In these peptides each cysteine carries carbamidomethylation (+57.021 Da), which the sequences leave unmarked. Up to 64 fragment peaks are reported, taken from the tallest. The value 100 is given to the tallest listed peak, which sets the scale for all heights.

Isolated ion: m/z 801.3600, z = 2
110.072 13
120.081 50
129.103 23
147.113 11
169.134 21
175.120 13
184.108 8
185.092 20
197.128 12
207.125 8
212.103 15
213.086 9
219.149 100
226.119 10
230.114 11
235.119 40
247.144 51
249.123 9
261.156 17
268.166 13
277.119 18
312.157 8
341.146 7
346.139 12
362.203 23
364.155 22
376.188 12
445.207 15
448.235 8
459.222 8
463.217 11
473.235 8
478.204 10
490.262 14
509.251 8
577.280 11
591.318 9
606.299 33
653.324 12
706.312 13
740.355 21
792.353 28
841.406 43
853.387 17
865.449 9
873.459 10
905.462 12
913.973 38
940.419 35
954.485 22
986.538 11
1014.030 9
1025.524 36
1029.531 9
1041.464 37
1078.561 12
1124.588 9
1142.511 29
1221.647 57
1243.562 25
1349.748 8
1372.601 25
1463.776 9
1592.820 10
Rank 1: QTETTTSFEELCR [very high]
Theoretical neutral mass: 1600.7039 Da
Protein's organism: Bos taurus
Identified fragments:
- 120.081: immonium F
- 175.120: y1
- 212.103: b2-H2O
- 213.086: b2-NH3
- 230.114: b2
- 341.146: b3-H2O
- 448.235: y3
- 577.280: y4
- 706.312: y5
- 792.353: precursor-H2O++
- 853.387: y6
- 940.419: y7
- 1041.464: y8
- 1142.511: y9
- 1243.562: y10
- 1372.601: y11
Likely co-fragmented peptide: VFESLPHENKPVALTSYQTNK, charge 3, m/z 801.41; its peaks: y1 147.113, b2 247.144, y2 261.156, y3 362.203, b3 376.188, b4 463.217, y4 490.262, y5 653.324, y6 740.355, y7 841.406, y8 954.485, y9 1025.524, y10 1124.588, y11 1221.647, y12 1349.748, y13 1463.776, y14 1592.820

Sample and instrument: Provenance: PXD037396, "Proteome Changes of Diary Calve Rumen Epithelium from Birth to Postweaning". Taxonomy: Bos taurus. Experimental condition: strain: Holstein; material: rumen epithelium. Proteins were proteolysed with trypsin. Fragmentation by HCD; spectra measured on Q Exactive HF.